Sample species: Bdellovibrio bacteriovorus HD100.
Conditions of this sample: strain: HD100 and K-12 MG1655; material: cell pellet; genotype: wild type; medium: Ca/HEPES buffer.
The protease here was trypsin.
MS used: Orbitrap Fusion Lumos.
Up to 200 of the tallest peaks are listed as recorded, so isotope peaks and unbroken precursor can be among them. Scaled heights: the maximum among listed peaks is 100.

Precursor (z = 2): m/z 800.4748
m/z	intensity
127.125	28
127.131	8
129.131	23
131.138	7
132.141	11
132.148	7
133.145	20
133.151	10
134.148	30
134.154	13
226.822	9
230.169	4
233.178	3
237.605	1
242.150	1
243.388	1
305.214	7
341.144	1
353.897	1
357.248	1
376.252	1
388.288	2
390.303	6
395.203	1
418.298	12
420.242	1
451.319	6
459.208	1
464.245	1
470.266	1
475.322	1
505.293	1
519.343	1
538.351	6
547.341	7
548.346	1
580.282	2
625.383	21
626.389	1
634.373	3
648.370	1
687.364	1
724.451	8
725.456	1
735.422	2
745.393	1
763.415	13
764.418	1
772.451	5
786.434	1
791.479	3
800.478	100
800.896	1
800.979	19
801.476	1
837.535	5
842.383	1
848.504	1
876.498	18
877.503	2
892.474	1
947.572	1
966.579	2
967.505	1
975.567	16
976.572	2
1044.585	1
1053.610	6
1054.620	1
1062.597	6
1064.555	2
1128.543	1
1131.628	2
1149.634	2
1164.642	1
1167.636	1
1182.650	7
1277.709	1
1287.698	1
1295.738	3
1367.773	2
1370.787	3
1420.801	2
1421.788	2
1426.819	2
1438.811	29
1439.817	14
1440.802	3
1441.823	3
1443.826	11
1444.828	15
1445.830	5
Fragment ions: y1 +K(+304.21) = 451.319 | y2 +S = 538.351 | y3 +S = 625.383 | y4 +V = 724.451 | y5 +L = 837.535 | y6 +E = 966.579 | y7 +S = 1053.610 | y8 +E = 1182.650 | b1 +(+304.21)-I = 418.298 | b2 +E = 547.341 | b3 +S = 634.373 | b4 +E = 763.415 | b5 +L = 876.498 | b6 +V = 975.567 | b7 +S = 1062.597 | b8 +S = 1149.634 | y8-H2O = 1164.642 | b7-H2O = 1044.585 | b8-H2O = 1131.628 | a1 = 390.303 | a2 = 519.343 | a4 = 735.422 | a5 = 848.504 | a6 = 947.572 | p(2+) = 800.478 | int ESEL = 459.208 | cleaved tag = 305.214 | reporter = 127.125 | reporter = 127.131 | reporter = 129.131 | reporter = 131.138 | reporter = 132.141 | reporter = 132.148 | reporter = 133.145 | reporter = 133.151 | reporter = 134.148 | reporter = 134.154 | b2+i = 548.346 | y3+i = 626.389 | y4+i = 725.456 | b4+i = 764.418 | p(2+)+i = 800.979 | p(2+)+2i = 801.476 | b5+i = 877.503 | b6+i = 976.572 | y7+i = 1054.620
Peptide call: (+304.21)-IESELVSSK(+304.21) - high
Formula: C58[13C]14H124N12[15N]4O23
Mass error: -1.6 ppm
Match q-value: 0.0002
Protein match: Large ribosomal subunit protein bL19 (rplS, Q6ML99)
Protein positions: 113-121
Protein's organism: Bdellovibrio bacteriovorus
Precursor neutral mass: 1598.935 Da
Order taken from the database: none